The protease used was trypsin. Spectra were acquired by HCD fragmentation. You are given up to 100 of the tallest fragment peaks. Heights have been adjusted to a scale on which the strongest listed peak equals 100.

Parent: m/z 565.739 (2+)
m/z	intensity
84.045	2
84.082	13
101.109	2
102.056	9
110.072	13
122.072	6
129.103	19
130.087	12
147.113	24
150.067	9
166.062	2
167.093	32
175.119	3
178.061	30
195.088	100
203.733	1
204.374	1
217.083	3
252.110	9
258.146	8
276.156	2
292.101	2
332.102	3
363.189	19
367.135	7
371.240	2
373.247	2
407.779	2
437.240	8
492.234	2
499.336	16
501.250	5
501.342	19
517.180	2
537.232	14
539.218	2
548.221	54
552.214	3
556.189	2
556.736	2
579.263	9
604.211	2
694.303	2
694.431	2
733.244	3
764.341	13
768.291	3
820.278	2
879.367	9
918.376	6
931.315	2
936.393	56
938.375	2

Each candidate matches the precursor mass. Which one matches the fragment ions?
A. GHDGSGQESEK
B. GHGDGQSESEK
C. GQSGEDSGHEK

B, namely GHGDGQSESEK. Matches among the b and y ions: 10 for A, 14 for B and 3 for C.

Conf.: 99%
Peak assignments: 147.113 y1 | 276.156 y2 | 363.189 y3 | 492.234 y4 | 579.263 y5 | 764.341 y7 | 879.367 y8 | 936.393 y9 | 537.232 y10^2+ | 195.088 b2 | 252.110 b3 | 367.135 b4 | 552.214 b6 | 768.291 b8 | 129.103 y1-H2O | 130.087 y1-NH3 | 258.146 y2-H2O | 918.376 y9-H2O | 167.093 a2 | 556.736 precursor-H2O^2+ | 217.083 internal SE | 84.045 imm. E-H2O | 84.082 imm. K-NH3 | 101.109 imm. K | 102.056 imm. E | 110.072 imm. H